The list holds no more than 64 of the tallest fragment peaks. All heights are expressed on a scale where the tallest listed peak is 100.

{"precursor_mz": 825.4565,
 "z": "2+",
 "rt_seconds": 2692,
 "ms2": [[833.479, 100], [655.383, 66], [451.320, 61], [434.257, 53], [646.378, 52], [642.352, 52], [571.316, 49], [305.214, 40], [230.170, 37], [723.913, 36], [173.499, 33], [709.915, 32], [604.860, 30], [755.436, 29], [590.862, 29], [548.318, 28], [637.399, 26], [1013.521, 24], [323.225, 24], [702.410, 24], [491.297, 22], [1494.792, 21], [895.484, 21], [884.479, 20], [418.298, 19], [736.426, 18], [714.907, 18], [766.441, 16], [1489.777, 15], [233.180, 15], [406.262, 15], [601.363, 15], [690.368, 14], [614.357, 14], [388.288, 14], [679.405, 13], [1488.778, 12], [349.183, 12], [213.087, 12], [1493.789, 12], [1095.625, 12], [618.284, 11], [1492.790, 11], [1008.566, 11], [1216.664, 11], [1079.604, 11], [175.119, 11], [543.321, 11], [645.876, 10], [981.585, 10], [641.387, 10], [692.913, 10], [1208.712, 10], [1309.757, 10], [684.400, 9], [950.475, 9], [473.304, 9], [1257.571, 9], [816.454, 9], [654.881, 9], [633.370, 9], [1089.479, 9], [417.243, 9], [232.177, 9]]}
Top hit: (+304.21)-EHAIEEWK(+304.21)
Estimated confidence: 0.99
Elemental formula: C63[13C]14H118N14[15N]4O21 | Monoisotopic mass: 1648.9070 Da | Precursor mass error: -5.2 ppm | Explained intensity: 34% | Bonds covered: 7 of 7 | Source protein: Mitogen-activated protein kinase 9 (Mapk9, P49186)
Marked peaks:
mz,ion
451.320,y1
434.257,b1
642.352,b3
571.316,b2
305.214,tag ion
755.436,b4
637.399,y2
1013.521,b6
895.484,y4
884.479,b5
766.441,y3
406.262,a1
614.357,a3
1008.566,y5
1216.664,y7
1079.604,y6
543.321,a2
816.454,precursor-H2O^2+

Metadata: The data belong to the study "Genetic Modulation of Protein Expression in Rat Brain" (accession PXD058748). Organism: Rattus norvegicus. Cleaved with trypsin. MS instrument: Orbitrap Fusion | fragmentation: HCD.